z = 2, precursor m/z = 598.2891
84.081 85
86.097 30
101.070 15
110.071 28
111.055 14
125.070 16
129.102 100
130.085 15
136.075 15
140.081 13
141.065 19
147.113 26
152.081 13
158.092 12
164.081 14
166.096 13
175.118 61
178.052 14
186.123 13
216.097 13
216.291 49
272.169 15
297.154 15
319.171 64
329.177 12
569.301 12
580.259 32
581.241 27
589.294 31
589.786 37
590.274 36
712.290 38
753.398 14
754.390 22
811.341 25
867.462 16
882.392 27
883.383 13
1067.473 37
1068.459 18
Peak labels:
84.081 immonium K-NH3
319.171 y3
175.118 y1
712.290 y6
1067.473 y10
882.392 y8
101.070 immonium Q
136.075 immonium Y
297.154 b3-NH3
186.123 b2
158.092 y1-NH3
Match: KGQAVDYDGSR (99%)
Formula: C49H78N16O19 | Calculated monoisotopic mass: 1194.5629 Da | Precursor error: +0.6 ppm | Matched intensity: 36% | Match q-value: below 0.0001 | Protein: Protein disulfide-isomerase A4 (Pdia4, P08003) | Location: 138-148 | Protein's organism: Mus musculus | Neutral mass: 1194.564 Da

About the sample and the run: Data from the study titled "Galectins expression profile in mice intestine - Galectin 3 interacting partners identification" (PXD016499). The sample analysed here came from Mus musculus. Experimental condition: strain: C57BL/6; material: jejunum enterocytes. Proteins were proteolysed with trypsin. These are HCD spectra.